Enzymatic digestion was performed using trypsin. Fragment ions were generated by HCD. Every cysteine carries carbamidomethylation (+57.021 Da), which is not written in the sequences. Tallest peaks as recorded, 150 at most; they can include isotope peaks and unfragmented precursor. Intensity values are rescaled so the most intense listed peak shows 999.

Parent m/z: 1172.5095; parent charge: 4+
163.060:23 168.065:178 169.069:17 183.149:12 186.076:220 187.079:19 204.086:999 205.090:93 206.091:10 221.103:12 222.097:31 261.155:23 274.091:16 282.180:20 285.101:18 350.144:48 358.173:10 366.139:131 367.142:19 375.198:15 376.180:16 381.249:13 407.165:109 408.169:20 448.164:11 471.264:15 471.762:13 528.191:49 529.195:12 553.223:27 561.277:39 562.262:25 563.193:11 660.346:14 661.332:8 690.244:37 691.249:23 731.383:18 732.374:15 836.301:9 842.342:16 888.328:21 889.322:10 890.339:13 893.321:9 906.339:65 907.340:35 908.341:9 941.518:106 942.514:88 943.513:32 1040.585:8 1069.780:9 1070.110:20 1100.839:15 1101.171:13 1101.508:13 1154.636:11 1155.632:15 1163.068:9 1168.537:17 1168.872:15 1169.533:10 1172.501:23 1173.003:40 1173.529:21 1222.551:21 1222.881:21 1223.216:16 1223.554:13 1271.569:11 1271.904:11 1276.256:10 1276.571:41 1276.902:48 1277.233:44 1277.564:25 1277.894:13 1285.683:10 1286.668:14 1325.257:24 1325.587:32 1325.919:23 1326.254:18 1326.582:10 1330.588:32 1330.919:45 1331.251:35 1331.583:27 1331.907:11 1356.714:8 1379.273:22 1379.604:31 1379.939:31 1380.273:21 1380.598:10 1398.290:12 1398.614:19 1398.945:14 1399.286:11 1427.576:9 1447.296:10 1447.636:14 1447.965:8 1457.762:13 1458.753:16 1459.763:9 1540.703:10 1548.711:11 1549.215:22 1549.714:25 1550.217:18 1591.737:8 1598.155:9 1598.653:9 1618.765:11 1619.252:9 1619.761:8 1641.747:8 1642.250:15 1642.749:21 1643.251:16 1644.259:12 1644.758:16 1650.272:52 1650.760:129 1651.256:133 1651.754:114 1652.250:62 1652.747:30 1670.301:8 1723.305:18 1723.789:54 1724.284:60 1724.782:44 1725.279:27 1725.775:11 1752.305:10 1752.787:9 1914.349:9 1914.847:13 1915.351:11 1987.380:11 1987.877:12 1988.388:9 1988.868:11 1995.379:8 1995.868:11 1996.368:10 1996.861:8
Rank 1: M[+15.9949]HYDQSQPPYYNVTAMNVPIAVWNGGK plus an N-glycan near 1591 Da; its composition is open (90%)
Explained peaks:
  168.065 HexNAc-2H2O
  169.069 HexNAc-2H2O 13C
  186.076 HexNAc-H2O
  187.079 HexNAc-H2O 13C
  204.086 HexNAc
  205.090 HexNAc 13C
  206.091 HexNAc 13C2
  221.103 b2-CH4SO
  261.155 y3
  282.180 internal-PIA
  285.101 b2
  358.173 y4-NH3
  366.139 HexHexNAc
  367.142 HexHexNAc 13C
  375.198 y4
  381.249 internal-VPIA
  448.164 b3
  471.264 y9 2+
  471.762 y9 2+ 13C
  528.191 Hex2HexNAc
  529.195 Hex2HexNAc 13C
  561.277 y5
  563.193 b4
  660.346 y6
  731.383 y7
  842.342 b7-CH4SO
  888.328 b7-H2O
  906.339 b7
  907.340 b7 13C
  908.341 b7 13C2
  941.518 y9
  942.514 y9 13C
  943.513 y9 13C2
  1154.636 y11
  1155.632 y11 13C
  1457.762 y14
  1458.753 y14 13C
  1459.763 y14 13C2
  1548.711 Y0 2+
  1549.215 Y0 2+ 13C
  1549.714 Y0 2+ 13C2
  1550.217 Y0 2+ 13C3
  1650.272 Y1 2+
  1650.760 Y1 2+ 13C
  1651.256 Y1 2+ 13C2
  1651.754 Y1 2+ 13C3
  1723.305 Y1+Fuc 2+